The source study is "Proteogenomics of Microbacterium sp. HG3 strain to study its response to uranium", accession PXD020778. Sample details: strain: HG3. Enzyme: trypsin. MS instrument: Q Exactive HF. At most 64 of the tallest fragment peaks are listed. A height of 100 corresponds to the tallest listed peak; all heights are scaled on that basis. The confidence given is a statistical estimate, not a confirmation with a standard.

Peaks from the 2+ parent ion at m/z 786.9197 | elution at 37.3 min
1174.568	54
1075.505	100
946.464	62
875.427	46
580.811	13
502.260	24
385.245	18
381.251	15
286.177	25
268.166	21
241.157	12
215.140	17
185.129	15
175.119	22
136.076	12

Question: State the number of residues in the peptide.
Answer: It contains 16 residues.

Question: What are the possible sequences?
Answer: {"IATLVEASGASAPTER": "90%"}

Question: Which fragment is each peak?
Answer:
1075.505	y11
946.464	y10
1174.568	y12
875.427	y9
286.177	b3
502.260	y4
175.119	y1
268.166	b3-H2O
385.245	int ATLV
215.140	int TL
381.251	b4-H2O
185.129	b2

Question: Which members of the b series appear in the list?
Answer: b2 and b3.